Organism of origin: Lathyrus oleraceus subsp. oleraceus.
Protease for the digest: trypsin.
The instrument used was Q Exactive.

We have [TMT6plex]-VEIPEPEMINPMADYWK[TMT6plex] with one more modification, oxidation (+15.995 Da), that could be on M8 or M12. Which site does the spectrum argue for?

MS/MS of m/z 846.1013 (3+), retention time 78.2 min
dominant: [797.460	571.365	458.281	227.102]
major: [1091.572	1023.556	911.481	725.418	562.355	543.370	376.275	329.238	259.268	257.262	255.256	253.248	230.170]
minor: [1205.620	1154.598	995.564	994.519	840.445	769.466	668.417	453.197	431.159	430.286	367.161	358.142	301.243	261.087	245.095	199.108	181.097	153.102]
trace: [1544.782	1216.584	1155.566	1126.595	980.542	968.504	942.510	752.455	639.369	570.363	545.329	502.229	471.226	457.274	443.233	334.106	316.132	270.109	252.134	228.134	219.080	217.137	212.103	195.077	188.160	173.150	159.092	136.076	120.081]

Compatible with b8 at 1154.598 and y7 at 1155.566: M12. Not compatible: M8. It is on M12, making the peptide [TMT6plex]-VEIPEPEMINPM[Oxidation]ADYWK[TMT6plex].

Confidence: 99%
Fragment matches:
  136.076 Y immonium
  159.092 W immonium
  199.108 internal PE-28
  212.103 internal NP
  219.080 internal M[Oxidation]A
  227.102 internal PE
  228.134 internal IN
  230.170 tag ion
  245.095 internal PM[Oxidation]
  301.243 a1
  316.132 internal PM[Oxidation]A
  329.238 b1
  334.106 internal M[Oxidation]AD
  358.142 internal PEM
  376.275 y1
  430.286 a2
  431.159 internal PM[Oxidation]AD
  453.197 internal PEPE
  458.281 b2
  471.226 internal PEMI
  543.370 a3
  545.329 y2-17
  562.355 y2
  571.365 b3
  668.417 b4
  725.418 y3
  769.466 a5
  797.460 b5
  840.445 y4
  911.481 y5
  994.519 y6-64
  995.564 a7
  1023.556 b7
  1091.572 y7-64
  1126.595 a8
  1154.598 b8
  1155.566 y7
  1205.620 y8-64